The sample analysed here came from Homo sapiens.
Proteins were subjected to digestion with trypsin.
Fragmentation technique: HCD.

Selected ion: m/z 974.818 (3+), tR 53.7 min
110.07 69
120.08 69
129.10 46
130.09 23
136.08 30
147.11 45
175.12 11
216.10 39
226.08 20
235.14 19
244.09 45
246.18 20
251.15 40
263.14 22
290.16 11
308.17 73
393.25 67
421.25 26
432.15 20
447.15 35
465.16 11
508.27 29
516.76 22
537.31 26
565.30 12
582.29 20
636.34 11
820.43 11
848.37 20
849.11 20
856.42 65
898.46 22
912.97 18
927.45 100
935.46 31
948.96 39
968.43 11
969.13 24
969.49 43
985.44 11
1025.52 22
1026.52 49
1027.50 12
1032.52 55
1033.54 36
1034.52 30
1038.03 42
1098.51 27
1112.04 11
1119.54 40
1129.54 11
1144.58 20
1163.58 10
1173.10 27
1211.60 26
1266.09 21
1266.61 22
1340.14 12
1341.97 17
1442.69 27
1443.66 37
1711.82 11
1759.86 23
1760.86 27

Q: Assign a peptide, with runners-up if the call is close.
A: DDFSLGNVHLIGYSLGAHVAGYAGN[+0.9840]FVK, probability 99%

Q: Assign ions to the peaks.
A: 110.07: H immonium, 120.08: F immonium, 129.10: y1-H2O, 130.09: y1-NH3, 136.08: Y immonium, 147.11: y1, 244.09: AGN[+0.9840] internal, 246.18: y2, 251.15: HL internal, 308.17: AHV internal, 393.25: y3, 421.25: HLIG internal, 447.15: b4-H2O, 465.16: b4, 565.30: y5, 582.29: y11++, 848.37: b8, 849.11: y25+++, 856.42: y8, 912.97: y18++, 927.45: y9, 948.96: b18++, 969.13: prec-NH3+++, 985.44: b9, 1026.52: y10, 1038.03: y20++, 1098.51: b10, 1144.58: y22++, 1163.58: y11, 1173.10: y23++, 1211.60: b11, 1711.82: y17, 1759.86: b17, 1760.86: b17 M+1